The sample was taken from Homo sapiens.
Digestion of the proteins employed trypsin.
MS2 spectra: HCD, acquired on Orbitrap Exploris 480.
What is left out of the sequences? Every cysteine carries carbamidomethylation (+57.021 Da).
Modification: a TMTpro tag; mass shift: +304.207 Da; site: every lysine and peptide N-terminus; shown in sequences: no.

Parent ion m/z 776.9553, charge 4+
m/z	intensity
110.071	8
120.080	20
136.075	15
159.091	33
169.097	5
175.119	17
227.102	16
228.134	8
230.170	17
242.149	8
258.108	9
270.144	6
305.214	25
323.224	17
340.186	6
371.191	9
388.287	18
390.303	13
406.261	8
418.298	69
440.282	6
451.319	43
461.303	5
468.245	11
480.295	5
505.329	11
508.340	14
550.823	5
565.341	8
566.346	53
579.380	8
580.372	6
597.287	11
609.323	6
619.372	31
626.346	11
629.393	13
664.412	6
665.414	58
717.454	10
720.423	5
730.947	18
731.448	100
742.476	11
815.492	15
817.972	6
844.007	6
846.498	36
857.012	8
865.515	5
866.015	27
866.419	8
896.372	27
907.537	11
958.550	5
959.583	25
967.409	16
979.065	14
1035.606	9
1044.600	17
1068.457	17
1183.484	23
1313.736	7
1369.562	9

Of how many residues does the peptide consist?
21 amino acid residues.

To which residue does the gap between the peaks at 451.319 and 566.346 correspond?
The residue mass of aspartate (D) is 115.027, which matches the gap of 115.027.

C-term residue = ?
Lysine, K.

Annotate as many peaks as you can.
451.319 y1+
566.346 y2+
665.414 y3+
907.537 y5+
1035.606 y6+
418.298 b1+
629.393 b4+
742.476 b5+
958.550 b7+
731.448 b9++
815.492 b11++
866.015 b12++
979.065 b14++
857.012 b12-H2O++
390.303 a1+
169.097 int PA
227.102 int PE
228.134 int GGL
242.149 int IQ
258.108 int QE
270.144 int PAT
340.186 int PEI
371.191 int EIQ
468.245 int PEIQ
597.287 int PEIQE
609.323 int PATPEI
720.423 int SEAK
305.214 cleaved tag

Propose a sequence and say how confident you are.
IPGGLSEAKPATPEIQEIVDK
Conf.: confident, 99%

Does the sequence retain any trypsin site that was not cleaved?
There are none.